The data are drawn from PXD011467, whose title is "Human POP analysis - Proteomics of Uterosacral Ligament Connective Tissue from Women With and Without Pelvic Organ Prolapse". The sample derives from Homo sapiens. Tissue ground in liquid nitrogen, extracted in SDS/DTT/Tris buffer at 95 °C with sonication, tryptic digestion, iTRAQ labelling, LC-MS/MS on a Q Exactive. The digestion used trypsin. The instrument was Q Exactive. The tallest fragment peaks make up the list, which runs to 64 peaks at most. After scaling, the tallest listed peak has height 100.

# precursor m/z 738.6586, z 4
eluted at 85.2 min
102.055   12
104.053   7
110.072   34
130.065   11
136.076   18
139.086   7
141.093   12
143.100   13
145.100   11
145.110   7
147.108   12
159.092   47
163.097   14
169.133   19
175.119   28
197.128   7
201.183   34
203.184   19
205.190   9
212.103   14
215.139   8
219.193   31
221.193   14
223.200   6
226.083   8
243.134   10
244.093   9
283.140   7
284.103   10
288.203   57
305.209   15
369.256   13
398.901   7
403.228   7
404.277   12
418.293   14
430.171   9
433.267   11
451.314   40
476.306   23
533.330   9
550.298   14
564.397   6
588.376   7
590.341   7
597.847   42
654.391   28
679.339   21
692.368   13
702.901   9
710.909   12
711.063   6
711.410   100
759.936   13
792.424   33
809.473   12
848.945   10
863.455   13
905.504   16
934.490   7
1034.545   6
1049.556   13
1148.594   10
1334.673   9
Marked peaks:
- 102.055: immonium E
- 159.092: immonium W
- 169.133: internal PV-CO
- 175.119: y1
- 197.128: internal PV
- 212.103: internal NP
- 215.139: internal EL-CO
- 226.083: internal NE-H2O
- 243.134: internal EL
- 244.093: internal NE
- 288.203: y2
- 305.209: tag ion
- 369.256: b1²⁺
- 403.228: y3
- 430.171: internal WNE
- 476.306: b3²⁺
- 533.330: b4²⁺
- 550.298: y4
- 597.847: b5²⁺
- 654.391: b6²⁺
- 679.339: y5
- 702.901: b7-NH3²⁺
- 711.410: b7²⁺
- 759.936: b8²⁺
- 792.424: y6
- 809.473: b9²⁺
- 905.504: y7
- 1034.545: y8
- 1148.594: y9
- 1334.673: y10
Interpretation: [+304.2054]-K[+304.2054]VDNELNPVWNEILEFDLR, 99%
Mods: an iTRAQ 8-plex tag on the N-terminus and an iTRAQ 8-plex tag on K1
Formula: C120[13C]14H211N33[15N]2O39
Theoretical neutral mass: 2950.6014 Da
Error: +1.3 ppm
Explained intensity: 57%
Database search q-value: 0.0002
From protein: Myoferlin (MYOF, Q9NZM1)
Order taken from the database: V2-D3